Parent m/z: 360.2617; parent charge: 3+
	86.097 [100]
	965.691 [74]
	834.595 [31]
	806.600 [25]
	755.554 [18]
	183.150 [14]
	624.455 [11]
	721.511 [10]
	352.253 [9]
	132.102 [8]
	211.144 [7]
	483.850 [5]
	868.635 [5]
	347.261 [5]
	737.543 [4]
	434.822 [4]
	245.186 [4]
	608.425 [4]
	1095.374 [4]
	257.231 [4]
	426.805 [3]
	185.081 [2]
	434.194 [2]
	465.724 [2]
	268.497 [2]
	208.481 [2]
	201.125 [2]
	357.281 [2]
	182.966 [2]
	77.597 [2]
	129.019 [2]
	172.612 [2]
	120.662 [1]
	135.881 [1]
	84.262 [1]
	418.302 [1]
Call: LPLLRKILL, 0.99
Modifications: none
Chemical formula: C53H99N13O10
Error: -0.5 ppm
Share of listed intensity explained: 83%
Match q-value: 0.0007
Taxon: Homo sapiens
Fragment ions:
132.10  y1
245.19  y2
755.55  y6
868.64  y7
434.82  y7^2+
965.69  y8
211.14  b2
721.51  b6
834.60  b7
352.25  b6-H2O^2+
183.15  a2
806.60  a7
608.43  PLLRK internal
86.10  Imm-L/I

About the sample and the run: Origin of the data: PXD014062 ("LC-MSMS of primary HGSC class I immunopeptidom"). Taxonomy: Homo sapiens. Conditions of this sample: material: ovarian tumor tissue; clinical group: high-grade serous ovarian carcinoma; extract: MHC class I immunoprecipitated peptides (W6/32). Prep note: protease digestion skipped. MS used: Q Exactive HF.